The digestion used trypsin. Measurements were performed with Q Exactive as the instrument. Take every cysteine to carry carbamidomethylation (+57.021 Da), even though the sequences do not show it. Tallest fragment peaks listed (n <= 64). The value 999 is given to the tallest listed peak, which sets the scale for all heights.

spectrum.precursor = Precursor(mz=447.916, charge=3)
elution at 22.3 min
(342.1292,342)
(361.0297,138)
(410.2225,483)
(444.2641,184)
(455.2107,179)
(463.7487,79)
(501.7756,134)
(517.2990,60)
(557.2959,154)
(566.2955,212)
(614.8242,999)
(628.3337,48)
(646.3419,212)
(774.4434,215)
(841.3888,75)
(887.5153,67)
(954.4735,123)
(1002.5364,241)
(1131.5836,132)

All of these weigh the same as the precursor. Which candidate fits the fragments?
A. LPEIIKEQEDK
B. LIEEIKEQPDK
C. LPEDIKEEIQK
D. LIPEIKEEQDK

Candidate C: LPEDIKEEIQK. For the b and y ions, the match counts are 5 for A, 1 for B, 12 for C and 1 for D.

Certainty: high
Fragment annotation: 517.2990 = y4 | 646.3419 = y5 | 774.4434 = y6 | 887.5153 = y7 | 444.2641 = y7^2 | 1002.5364 = y8 | 501.7756 = y8^2 | 1131.5836 = y9 | 566.2955 = y9^2 | 614.8242 = y10^2 | 455.2107 = b4 | 954.4735 = b8 | 628.3337 = y5-H2O | 557.2959 = y9-H2O^2 | 342.1292 = int. PED